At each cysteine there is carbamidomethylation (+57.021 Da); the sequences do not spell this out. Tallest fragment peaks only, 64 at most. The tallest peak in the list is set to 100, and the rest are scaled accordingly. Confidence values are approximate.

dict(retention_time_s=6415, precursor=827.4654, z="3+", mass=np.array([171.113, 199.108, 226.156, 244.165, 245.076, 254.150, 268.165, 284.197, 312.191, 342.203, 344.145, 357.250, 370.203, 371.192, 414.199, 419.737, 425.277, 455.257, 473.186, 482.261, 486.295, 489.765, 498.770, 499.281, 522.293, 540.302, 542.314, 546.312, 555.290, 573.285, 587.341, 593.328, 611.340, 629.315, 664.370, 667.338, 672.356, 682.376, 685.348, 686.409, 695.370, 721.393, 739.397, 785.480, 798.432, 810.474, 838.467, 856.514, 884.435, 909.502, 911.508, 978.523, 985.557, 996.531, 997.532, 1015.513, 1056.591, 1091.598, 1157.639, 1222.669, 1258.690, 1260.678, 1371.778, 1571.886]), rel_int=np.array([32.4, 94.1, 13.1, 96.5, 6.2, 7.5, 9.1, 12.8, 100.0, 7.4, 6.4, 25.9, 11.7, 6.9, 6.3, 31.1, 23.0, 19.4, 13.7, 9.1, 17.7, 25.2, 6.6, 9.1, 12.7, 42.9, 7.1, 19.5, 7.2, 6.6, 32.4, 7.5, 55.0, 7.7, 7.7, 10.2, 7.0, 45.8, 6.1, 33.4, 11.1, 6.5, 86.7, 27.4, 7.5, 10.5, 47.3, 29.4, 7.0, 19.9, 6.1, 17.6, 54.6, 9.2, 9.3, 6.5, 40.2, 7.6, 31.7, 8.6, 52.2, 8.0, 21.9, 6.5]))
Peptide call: (+26)-TALLDAAGVASLLTTAEAVVTEIPK, probability 90%
PTMs: an acetaldehyde adduct on the N-terminus | Error: -1.7 ppm | Explained intensity: 79% | Backbone bonds with an ion: 22 of 24 | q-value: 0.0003 | Precursor neutral mass: 2479.374 Da | Order not fixed by the main ion series: T1-A2, P24-K25
Marked peaks: a2 (171.113) | b2 (199.108) | y2-H2O (226.156) | y2 (244.165) | a3 (284.197) | b3 (312.191) | internal LLD (342.203) | y3 (357.250) | internal LDAA (371.192) | b4 (425.277) | y4 (486.295) | b5-H2O (522.293) | b5 (540.302) | y5 (587.341) | b6-H2O (593.328) | b6 (611.340) | b7-H2O (664.370) | b7 (682.376) | y6 (686.409) | b8-H2O (721.393) | b8 (739.397) | y7 (785.480) | a9 (810.474) | b9 (838.467) | y8 (856.514) | b10 (909.502) | b11-H2O (978.523) | y9 (985.557) | b11 (996.531) | b11 M+1 (997.532) | y10 (1056.591) | y11 (1157.639) | y12 (1258.690) | y13 (1371.778) | y15 (1571.886)

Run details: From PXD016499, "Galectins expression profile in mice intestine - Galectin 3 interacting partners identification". The specimen is from Mus musculus. Sample details: strain: C57BL/6; material: jejunum enterocytes. Proteins were digested with trypsin. Fragmentation | HCD.